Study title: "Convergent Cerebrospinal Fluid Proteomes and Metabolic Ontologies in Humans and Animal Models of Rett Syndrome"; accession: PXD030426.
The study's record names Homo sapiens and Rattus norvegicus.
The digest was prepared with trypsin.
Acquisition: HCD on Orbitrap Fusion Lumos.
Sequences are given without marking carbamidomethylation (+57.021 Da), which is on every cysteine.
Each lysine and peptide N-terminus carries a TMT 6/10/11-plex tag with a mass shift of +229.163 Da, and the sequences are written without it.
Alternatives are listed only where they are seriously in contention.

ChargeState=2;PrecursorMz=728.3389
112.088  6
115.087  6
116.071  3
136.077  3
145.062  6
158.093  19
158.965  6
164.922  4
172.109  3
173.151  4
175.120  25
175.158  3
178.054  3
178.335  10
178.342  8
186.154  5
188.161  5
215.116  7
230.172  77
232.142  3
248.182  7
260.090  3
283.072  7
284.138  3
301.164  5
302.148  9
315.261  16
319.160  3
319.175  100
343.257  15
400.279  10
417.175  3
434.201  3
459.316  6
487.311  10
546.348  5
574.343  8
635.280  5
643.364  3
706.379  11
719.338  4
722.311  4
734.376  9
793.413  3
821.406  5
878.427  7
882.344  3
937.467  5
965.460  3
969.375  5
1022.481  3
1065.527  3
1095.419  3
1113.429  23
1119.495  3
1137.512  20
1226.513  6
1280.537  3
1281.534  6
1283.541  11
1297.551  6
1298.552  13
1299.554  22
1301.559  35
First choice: LGSSCSGSGDSGR
Confidence in the match: 0.99
Modifications: only the fixed ones; Chemical formula: C52[13C]4H95N18[15N]O24S; Calculated mass: 1454.6623 Da; Explained intensity: 70%; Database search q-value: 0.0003; Measured neutral mass: 1454.663 Da
Labelled peaks:
112.088,Imm-R-17
145.062,GS internal
158.093,y1-17
175.120,y1
215.116,y2-17
230.172,whole tag
232.142,y2
260.090,SGD internal
301.164,y3-18
302.148,y3-17
315.261,a1
319.175,y3
343.257,b1
400.279,b2
417.175,y4-17
434.201,y4
459.316,a3
487.311,b3
546.348,a4
574.343,b4
635.280,y7
706.379,a5
719.338,p-18^2
722.311,y8
734.376,b5
793.413,a6
821.406,b6
878.427,b7
882.344,y9
937.467,a8
965.460,b8
969.375,y10
1022.481,b9
1095.419,y12-18
1113.429,y12
1119.495,b10-18
1137.512,b10